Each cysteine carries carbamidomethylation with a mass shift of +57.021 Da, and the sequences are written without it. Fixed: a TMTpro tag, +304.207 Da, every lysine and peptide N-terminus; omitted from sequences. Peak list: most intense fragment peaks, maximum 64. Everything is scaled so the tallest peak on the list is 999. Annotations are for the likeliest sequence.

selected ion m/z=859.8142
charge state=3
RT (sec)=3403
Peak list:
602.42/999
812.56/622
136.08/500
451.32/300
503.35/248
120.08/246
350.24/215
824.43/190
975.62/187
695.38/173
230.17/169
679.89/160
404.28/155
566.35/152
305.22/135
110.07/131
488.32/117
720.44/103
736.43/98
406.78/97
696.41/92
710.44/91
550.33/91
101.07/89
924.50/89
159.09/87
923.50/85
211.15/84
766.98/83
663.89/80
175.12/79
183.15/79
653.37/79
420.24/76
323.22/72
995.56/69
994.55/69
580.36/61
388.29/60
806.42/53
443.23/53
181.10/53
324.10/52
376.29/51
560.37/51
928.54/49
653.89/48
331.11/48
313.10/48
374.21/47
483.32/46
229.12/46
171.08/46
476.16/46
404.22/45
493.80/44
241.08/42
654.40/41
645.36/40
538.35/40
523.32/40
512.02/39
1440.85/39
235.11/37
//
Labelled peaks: 120.08 Imm-F; 136.08 Imm-Y; 183.15 int(PI-CO); 211.15 int(PI); 229.12 int(VE); 235.11 int(SF); 305.22 tag ion; 324.10 int(YC); 374.21 int(PIY); 376.29 a1; 404.28 b1; 451.32 y1; 503.35 b2; 566.35 y2; 602.42 b3; 695.38 y3; 806.42 y4-H2O; 812.56 b5; 824.43 y4; 923.50 y5; 924.50 y5+i; 975.62 b6; 994.55 y6
Likeliest peptide: VVVPIYCTSFLAVEEDK (confidence 99%)
Modified residues: only the fixed ones
Chemical formula: C106[13C]14H191N21[15N]4O34S
Bonds covered: 11 of 16
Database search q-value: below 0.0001
Protein match: Calcium homeostasis endoplasmic reticulum protein (Cherp, Q8CGZ0)
Protein positions: 240-256
Organism: Mus musculus
Stretches of unproven order: P4-I5, C7-L11

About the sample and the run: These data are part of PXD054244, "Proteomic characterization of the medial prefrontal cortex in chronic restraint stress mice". The material is from Mus musculus. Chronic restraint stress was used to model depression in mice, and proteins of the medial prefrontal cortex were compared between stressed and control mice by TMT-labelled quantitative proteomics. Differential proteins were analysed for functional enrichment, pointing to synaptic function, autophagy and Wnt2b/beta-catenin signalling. Sample conditions: material: medial prefrontal cortex. The enzyme used for digestion was trypsin. Note that the instrument was Orbitrap Fusion Lumos.